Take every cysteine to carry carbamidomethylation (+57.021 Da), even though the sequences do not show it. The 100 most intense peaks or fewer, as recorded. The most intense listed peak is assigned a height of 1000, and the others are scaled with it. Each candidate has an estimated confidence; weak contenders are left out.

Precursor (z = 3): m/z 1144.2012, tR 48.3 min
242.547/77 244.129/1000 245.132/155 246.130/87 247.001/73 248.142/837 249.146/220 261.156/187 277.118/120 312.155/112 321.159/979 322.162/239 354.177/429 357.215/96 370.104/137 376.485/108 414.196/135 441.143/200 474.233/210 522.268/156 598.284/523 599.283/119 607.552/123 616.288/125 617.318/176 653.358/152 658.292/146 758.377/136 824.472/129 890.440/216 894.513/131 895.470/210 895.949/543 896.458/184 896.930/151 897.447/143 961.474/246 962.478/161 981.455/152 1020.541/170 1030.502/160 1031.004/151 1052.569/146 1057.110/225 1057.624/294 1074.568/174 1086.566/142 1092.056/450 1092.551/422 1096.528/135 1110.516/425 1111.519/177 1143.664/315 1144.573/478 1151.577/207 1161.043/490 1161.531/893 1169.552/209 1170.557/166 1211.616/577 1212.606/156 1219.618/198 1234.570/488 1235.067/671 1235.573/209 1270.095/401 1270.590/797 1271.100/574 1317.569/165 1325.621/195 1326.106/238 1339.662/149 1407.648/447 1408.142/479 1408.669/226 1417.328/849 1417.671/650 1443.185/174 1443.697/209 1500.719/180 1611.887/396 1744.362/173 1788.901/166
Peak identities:
y2 +NK 261.156
y5 +QDI 617.318
y7 +CL 890.440
y8 +A 961.474
y9 +L 1074.568
y10 +H 1211.616
y11 +Q 1339.662
y16^2 981.455
y19^2 +SGN 1110.516
y20^2 +T 1161.043
y21^2 +F 1234.570
y22^2 +A 1270.095
y24^2 +FQ 1407.648
y25^2 +A 1443.185
b6 616.288
b23^2 1270.590
y2-NH3 244.129
y3-NH3 357.215
y23-NH3^2 1325.621
b3-H2O 312.155
b6-H2O 598.284
y2-NH3+i 245.132
b6-H2O+i 599.283
y8+i 962.478
y21^2+i 1235.067
y21^2+2i 1235.573
b23^2+i 1271.100
y24^2+i 1408.142
y25^2+i 1443.697
Ranked matches: {"ELSTNAFQAFTSGNYDACLQHLACLQDINK as its M+1 isotope": "high, 90%"}
Mods: only the fixed ones | Share of listed intensity explained: 41% | Bonds covered: 14 of 29 | Observed mass: 3429.582 Da (M+1 peak) | Residues the ladder does not order: E1-N5, F7-Q8, S12-N14, Y15-L19, C24-L25, Q26-I28, N29-K30

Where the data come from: Sample: Homo sapiens. Sample conditions: run type: fraction series; strain: Hep3B; material: cells; health: hepatocellular carcinoma; method: Q Exactive, data-dependent LC-MS/MS; fraction: fraction 15. The method of fragmentation was HCD.